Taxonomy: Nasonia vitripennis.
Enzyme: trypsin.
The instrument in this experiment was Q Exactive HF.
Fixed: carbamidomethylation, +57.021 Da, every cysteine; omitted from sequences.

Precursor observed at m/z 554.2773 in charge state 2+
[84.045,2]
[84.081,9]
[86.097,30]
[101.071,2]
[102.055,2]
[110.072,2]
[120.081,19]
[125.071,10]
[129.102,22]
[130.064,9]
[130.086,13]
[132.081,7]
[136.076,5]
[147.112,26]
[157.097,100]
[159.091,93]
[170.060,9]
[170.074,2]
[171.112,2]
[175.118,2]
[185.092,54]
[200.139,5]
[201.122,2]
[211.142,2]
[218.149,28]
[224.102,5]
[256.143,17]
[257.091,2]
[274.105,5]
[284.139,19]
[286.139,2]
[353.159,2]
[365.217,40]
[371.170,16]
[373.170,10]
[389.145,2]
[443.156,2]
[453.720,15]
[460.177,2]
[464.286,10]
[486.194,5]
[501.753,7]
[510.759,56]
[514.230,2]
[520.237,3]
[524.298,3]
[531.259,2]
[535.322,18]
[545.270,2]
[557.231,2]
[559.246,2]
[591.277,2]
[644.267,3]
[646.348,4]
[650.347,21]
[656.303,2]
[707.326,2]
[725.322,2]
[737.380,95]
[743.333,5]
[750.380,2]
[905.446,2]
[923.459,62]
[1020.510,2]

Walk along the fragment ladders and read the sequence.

For precursor m/z 554.2773 and charge 2+: neutral mass 1106.540 Da.

y series, read from the C-terminus, beginning at water plus a proton (19.018):
y1 147.112: +128.094 = K
y2 218.149: +71.037 = A
y3 365.217: +147.068 = F
y4 464.286: +99.069 = V
y5 535.322: +71.036 = A
y6 650.347: +115.025 = D
y7 737.380: +87.033 = S
y8 923.459: +186.079 = W
y9 1020.510: +97.051 = P
Final y -> MH+: 87.04 = S

We read the b series from the N-terminus, starting from a proton (1.007):
b2 185.092: +184.085 = possibly P + S
b3 371.170: +186.078 = W
b? 644.267: +273.097 = possibly C(+57.02) + L/I, or S + W
b? 743.333: +99.066 = V
Interval from the last b ion to the full peptide (MH+ less H2O): 346.20 = an unresolved gap

With a calculated mass of 1106.540 Da, SPWSDAVFAK is the matched peptide.

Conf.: confident, 99%
Assignments: 147.11 is y(1); 218.15 is y(2); 365.22 is y(3); 464.29 is y(4); 535.32 is y(5); 650.35 is y(6); 737.38 is y(7); 923.46 is y(8); 1020.51 is y(9); 510.76 is y(9)++; 185.09 is b(2); 371.17 is b(3); 644.27 is b(6); 743.33 is b(7); 129.10 is y(1)-H2O; 130.09 is y(1)-NH3; 200.14 is y(2)-H2O; 201.12 is y(2)-NH3; 905.45 is y(8)-H2O; 453.72 is y(8)-NH3++; 501.75 is y(9)-H2O++; 353.16 is b(3)-H2O; 725.32 is b(7)-H2O; 157.10 is a(2); 545.27 is p-H2O++; 171.11 is internal AV; 256.14 is internal PW-CO; 274.11 is internal SDA; 284.14 is internal PW; 286.14 is internal DAV; 373.17 is internal SDAV; 389.15 is internal WSD; 486.19 is internal PWSD; 557.23 is internal PWSDA; 656.30 is internal PWSDAV; 84.08 is Imm-K-NH3; 120.08 is Imm-F; 159.09 is Imm-W